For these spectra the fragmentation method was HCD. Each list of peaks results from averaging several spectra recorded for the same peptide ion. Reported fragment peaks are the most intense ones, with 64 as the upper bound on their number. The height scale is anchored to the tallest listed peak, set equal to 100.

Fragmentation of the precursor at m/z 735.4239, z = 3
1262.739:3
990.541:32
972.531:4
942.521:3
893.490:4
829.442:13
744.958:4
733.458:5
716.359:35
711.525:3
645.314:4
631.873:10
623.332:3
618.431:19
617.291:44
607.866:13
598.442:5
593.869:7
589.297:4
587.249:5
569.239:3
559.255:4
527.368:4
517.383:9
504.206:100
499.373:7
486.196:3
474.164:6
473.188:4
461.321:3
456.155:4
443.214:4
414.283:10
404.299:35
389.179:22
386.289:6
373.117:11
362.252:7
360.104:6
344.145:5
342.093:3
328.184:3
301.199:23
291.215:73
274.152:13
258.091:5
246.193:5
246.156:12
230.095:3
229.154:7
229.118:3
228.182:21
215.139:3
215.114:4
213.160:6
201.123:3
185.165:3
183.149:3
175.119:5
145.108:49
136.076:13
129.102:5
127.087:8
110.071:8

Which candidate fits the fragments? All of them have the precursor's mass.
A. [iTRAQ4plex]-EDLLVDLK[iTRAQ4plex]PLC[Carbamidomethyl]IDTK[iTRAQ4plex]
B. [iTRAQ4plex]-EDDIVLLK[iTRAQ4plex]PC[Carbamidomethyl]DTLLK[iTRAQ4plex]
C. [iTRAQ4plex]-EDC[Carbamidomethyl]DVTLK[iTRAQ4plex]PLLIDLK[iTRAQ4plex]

B, which is [iTRAQ4plex]-EDDIVLLK[iTRAQ4plex]PC[Carbamidomethyl]DTLLK[iTRAQ4plex]. b and y ion matches: 10 for A, 18 for B and 4 for C.

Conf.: high
Peak identities: 291.215 is y1 +K[iTRAQ4plex]; 404.299 is y2 +L; 517.383 is y3 +L; 618.431 is y4 +T; 733.458 is y5 +D; 893.490 is y6 +C[Carbamidomethyl]; 990.541 is y7 +P; 1262.739 is y8 +K[iTRAQ4plex]; 631.873 is y8++; 744.958 is y10++ +LL; 274.152 is b1 +[iTRAQ4plex]-E; 389.179 is b2 +D; 504.206 is b3 +D; 617.291 is b4 +I; 716.359 is b5 +V; 829.442 is b6 +L; 942.521 is b7 +L; 607.866 is b8++ +K[iTRAQ4plex]; 386.289 is y2-H2O; 499.373 is y3-H2O; 972.531 is y7-H2O; 486.196 is b3-H2O; 246.156 is a1; 589.297 is a4; 185.165 is internal-IV-CO; 201.123 is internal-DI-CO; 213.160 is internal-IV; 215.139 is internal-TL; 229.118 is internal-DI; 230.095 is internal-PC[Carbamidomethyl]-CO; 258.091 is internal-PC[Carbamidomethyl]; 328.184 is internal-DIV; 344.145 is internal-DDI; 373.117 is internal-PC[Carbamidomethyl]D; 443.214 is internal-DDIV; 474.164 is internal-PC[Carbamidomethyl]DT; 587.249 is internal-PC[Carbamidomethyl]DTL; 598.442 is internal-VLLK[iTRAQ4plex]; 645.314 is internal-K[iTRAQ4plex]PC[Carbamidomethyl]D; 145.108 is intact tag